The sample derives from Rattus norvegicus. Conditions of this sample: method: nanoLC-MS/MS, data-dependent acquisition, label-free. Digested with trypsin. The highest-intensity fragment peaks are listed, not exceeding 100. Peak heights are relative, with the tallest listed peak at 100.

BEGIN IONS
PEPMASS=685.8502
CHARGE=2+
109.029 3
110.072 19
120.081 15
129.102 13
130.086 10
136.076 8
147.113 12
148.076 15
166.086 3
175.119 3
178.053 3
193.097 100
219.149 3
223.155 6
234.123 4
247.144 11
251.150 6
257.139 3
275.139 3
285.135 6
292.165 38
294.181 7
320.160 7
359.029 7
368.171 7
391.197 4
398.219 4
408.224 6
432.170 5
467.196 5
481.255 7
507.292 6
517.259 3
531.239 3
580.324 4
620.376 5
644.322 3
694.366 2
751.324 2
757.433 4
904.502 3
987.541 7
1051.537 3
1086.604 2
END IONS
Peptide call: [+57.0215]-YVM[+15.9949]FHLVNFK
Posterior probability: 75%
Measured neutral mass: 1369.686 Da
Annotation: 110.07 = immonium H, 120.08 = immonium F, 129.10 = y1-18, 130.09 = y1-17, 136.08 = immonium Y, 147.11 = y1, 193.10 = a1, 223.16 = HL-28 internal, 251.15 = HL internal, 257.14 = FH-28 internal, 285.14 = FH internal, 292.17 = a2, 294.18 = y2, 320.16 = b2, 391.20 = y3-17, 398.22 = FHL internal, 408.22 = y3, 432.17 = M[+15.9949]FH internal, 467.20 = b3, 507.29 = y4, 531.24 = VM[+15.9949]FH internal, 620.38 = y5, 751.32 = b5, 757.43 = y6, 904.50 = y7, 987.54 = y8-64, 1051.54 = y8, 1086.60 = y9-64